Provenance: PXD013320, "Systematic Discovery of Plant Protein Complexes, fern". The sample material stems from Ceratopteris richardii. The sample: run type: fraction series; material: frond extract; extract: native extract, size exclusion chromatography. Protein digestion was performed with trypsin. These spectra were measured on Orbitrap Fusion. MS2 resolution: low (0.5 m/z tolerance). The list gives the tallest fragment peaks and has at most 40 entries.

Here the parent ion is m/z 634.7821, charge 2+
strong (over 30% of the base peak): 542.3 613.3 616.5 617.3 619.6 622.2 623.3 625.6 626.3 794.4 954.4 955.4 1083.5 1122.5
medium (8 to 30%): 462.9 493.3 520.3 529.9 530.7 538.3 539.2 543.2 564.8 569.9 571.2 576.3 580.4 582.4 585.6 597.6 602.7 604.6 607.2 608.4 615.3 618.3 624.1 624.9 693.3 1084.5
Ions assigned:
493.3: y4
622.2: y5
693.3: y6
794.4: y7
954.4: y8
1083.5: y9
542.3: y9(2+)
576.3: b5
1122.5: b10
625.6: precursor-H2O(2+)
955.4: y8 isotope
1084.5: y9 isotope
Putative IDs:
1) NAEC[Carbamidomethyl]TAEQAFK (99%)
Modified residues: carbamidomethylation on C4 | Calculated monoisotopic mass: 1267.5503 Da | Mass error: -0.5 ppm | Share of listed intensity explained: 42% | Backbone bonds with an ion: 7 of 10 | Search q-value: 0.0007 | Protein match: Malic enzyme (KP509_22G025900, A0A8T2S3G5) | Location: 462-472 | Measured neutral mass: 1267.550 Da | Residues whose order the peaks leave open: N1-A2, Q8-F10